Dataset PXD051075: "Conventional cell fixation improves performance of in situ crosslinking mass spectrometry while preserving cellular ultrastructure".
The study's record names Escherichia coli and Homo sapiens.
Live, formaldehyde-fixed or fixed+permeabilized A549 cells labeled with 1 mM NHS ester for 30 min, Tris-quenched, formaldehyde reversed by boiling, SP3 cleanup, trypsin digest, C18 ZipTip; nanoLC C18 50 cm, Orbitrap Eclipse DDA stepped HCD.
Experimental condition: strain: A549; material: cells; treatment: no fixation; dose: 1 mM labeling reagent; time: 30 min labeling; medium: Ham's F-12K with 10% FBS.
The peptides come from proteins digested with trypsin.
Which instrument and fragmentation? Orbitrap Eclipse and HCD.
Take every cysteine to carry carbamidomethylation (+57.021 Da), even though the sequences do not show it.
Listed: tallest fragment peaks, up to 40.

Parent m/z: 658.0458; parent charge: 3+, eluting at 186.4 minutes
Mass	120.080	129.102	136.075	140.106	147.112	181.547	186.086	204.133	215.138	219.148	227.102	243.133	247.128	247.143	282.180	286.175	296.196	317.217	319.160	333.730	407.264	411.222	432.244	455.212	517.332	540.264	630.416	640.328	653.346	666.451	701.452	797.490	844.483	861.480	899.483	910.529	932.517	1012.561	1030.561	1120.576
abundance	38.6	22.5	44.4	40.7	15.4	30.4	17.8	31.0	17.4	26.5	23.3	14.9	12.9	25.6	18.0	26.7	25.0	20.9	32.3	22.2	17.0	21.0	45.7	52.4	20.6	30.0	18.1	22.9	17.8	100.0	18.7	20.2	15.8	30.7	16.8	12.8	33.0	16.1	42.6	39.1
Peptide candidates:
- VFLPK[+56.0262]EELYMPPLVIK (35%)
Neutral mass: 1971.116 Da
Annotated peaks: y6 666.451, Y immonium 136.075, F immonium 120.080, internal PK[+56.0262]EE 540.264, a2 219.148, b2 247.143, y1-H2O 129.102, y6²⁺ 333.730, internal PK[+56.0262]E 411.222, y7 797.490, internal PK[+56.0262]EEL 653.346, internal PPLV 407.264, b7 899.483, b8 1012.561, y1 147.112